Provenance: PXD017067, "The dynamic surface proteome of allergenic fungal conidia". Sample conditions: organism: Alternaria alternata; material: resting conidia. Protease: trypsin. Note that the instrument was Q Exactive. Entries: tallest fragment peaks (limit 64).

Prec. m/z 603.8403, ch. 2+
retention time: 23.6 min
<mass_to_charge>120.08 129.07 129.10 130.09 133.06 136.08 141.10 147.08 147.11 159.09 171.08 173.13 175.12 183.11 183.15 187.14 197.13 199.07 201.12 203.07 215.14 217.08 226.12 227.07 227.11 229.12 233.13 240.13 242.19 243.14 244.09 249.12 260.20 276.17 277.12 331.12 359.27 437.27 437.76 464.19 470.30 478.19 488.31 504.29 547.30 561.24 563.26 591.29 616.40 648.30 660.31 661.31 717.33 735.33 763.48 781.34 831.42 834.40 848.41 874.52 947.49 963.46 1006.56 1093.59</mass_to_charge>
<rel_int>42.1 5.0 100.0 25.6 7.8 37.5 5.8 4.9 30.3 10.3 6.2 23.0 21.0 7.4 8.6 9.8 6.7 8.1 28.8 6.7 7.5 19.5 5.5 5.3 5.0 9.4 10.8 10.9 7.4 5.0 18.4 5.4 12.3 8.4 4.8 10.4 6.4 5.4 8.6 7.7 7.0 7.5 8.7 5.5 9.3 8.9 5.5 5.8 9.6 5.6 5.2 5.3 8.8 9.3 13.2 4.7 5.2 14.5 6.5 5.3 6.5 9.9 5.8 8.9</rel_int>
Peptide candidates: {"ISDQFKEVLK": 0.99}
Explained intensity: 52%
Bond coverage: 8 of 9
Neutral mass: 1205.666 Da
Residues whose order the peaks leave open: D3-Q4
Fragment assignments: 120.08 [imm. F]; 129.10 [y1-H2O]; 130.09 [y1-NH3]; 147.11 [y1]; 173.13 [a2]; 183.11 [b2-H2O]; 201.12 [b2]; 242.19 [y2-H2O]; 260.20 [y2]; 331.12 [SDQ internal]; 359.27 [y3]; 437.27 [y7-H2O 2+]; 437.76 [y7-NH3 2+]; 470.30 [y4-H2O]; 488.31 [y4]; 547.30 [y9 2+]; 591.29 [b5]; 616.40 [y5]; 763.48 [y6]; 848.41 [b7]; 947.49 [b8]; 1006.56 [y8]; 1093.59 [y9]